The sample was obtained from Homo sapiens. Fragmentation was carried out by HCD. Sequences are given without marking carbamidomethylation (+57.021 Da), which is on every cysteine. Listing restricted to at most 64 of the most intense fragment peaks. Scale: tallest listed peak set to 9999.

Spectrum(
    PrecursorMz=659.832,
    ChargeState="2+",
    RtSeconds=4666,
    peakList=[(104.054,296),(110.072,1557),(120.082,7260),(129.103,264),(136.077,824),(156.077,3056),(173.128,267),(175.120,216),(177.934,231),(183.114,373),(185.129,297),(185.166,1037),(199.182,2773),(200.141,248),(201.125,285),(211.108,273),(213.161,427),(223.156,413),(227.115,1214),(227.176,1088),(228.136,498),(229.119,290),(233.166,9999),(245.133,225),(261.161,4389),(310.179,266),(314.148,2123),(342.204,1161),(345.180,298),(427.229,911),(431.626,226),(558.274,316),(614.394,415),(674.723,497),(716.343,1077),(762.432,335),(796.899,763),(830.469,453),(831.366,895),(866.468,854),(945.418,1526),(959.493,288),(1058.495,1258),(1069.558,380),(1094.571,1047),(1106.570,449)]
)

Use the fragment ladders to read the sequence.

The uncharged mass of the precursor at m/z 659.832 (2+) is 1317.649 Da.

y fragments, read from the C-terminus, starting with one water and one proton (19.018):
y1 156.077: +137.059 = H
y2 227.115: +71.038 = A
y3 314.148: +87.033 = S
y4 427.229: +113.081 = L/I
y5 558.274: +131.045 = M
y7 716.343: +158.069 = possibly A + S, or G + T
y8 831.366: +115.023 = D
y9 945.418: +114.052 = N
y10 1058.495: +113.077 = L/I
Spacing between the final y ion and MH+: 260.16 = possibly F + L/I

Combined: [260.16]LND[158.069]MLSAH. These steps give only the mass of each gap. Leu and Ile weigh the same, so both are written L.

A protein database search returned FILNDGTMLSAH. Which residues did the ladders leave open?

FI accounts for the 260.16 gap (calc. 260.152).
GT accounts for the 158.069 gap (calc. 158.069).
The whole peptide comes to 1317.639 Da, against 1317.649 measured.

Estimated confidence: confident
Peak annotations:
156.077 → y1 +H
227.115 → y2 +A
314.148 → y3 +S
427.229 → y4 +L
558.274 → y5 +M
716.343 → y7 +GT
831.366 → y8 +D
945.418 → y9 +N
1058.495 → y10 +L
261.161 → b2 +FI
233.166 → a2
173.128 → LS-CO internal
183.114 → LS-H2O internal
199.182 → IL-CO internal
200.141 → LN-CO internal
201.125 → LS internal
227.176 → IL internal
228.136 → LN internal
245.133 → ML internal
104.054 → imm. M
110.072 → imm. H
120.082 → imm. F